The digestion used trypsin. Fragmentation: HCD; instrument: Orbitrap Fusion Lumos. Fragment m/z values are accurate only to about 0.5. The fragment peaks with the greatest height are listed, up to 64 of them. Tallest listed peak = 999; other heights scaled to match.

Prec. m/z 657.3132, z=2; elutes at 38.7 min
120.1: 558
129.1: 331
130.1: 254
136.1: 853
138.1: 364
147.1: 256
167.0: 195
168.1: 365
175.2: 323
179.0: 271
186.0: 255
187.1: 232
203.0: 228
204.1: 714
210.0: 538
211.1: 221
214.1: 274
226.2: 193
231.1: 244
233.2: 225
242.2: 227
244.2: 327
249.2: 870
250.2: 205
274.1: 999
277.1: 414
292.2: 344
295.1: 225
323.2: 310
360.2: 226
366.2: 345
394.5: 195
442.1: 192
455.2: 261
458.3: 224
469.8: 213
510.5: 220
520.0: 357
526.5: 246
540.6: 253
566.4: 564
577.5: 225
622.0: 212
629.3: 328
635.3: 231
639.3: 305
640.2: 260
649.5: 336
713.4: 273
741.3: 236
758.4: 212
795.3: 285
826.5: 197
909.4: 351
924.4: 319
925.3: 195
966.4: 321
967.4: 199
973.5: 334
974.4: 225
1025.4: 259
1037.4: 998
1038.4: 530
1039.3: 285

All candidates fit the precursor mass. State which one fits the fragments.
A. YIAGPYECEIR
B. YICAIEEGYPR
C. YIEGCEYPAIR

A = YIAGPYECEIR.

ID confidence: 0.99
Ions assigned: y1 = 175.2; a2 = 249.2; b2 = 277.1; y7++ = 455.2; y7 = 909.4; y8 = 966.4; y8 M+1 = 967.4; y9 = 1037.4; y9 M+1 = 1038.4